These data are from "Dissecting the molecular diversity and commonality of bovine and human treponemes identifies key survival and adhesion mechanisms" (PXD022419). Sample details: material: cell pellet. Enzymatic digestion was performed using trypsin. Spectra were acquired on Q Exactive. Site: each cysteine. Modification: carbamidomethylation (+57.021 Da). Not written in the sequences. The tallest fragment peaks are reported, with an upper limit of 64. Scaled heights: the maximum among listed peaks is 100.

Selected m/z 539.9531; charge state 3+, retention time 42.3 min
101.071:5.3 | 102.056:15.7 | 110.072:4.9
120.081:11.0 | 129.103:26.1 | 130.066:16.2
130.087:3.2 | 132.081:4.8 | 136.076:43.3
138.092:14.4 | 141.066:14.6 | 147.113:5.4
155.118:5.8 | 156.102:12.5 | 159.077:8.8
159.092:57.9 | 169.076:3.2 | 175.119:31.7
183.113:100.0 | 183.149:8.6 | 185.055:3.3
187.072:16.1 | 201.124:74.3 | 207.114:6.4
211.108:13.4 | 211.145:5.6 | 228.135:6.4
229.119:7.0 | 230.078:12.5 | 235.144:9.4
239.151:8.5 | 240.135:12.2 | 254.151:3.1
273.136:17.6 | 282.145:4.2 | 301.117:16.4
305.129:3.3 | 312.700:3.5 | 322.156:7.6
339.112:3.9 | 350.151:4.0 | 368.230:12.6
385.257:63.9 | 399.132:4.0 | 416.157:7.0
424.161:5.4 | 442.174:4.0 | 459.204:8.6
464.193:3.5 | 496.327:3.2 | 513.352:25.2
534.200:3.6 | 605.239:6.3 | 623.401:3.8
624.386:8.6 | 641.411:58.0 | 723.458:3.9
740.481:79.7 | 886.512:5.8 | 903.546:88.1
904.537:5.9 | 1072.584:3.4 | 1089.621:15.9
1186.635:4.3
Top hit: EVADNWYVQKPIR (confident)
Calculated monoisotopic mass: 1616.8311 Da | Share of listed intensity explained: 68% | Bond coverage: 8 of 12 | Precursor neutral mass: 1616.837 Da
Annotation:
mz,ion
101.07,immonium Q
102.06,a1
136.08,immonium Y
159.08,internal AD-CO
159.09,immonium W
175.12,y1
183.15,internal PI-CO
187.07,internal AD
201.12,a2
211.11,b2-H2O
211.15,internal PI
228.14,internal VQ
229.12,b2
230.08,internal DN
282.15,b3-H2O
301.12,internal ADN
322.16,internal WY-CO
350.15,internal WY
368.23,y3-NH3
385.26,y3
416.16,internal DNW
464.19,internal NWY
496.33,y4-NH3
513.35,y4
624.39,y5-NH3
641.41,y5
723.46,y6-NH3
740.48,y6
886.51,y7-NH3
903.55,y7
1089.62,y8
1186.64,y9-NH3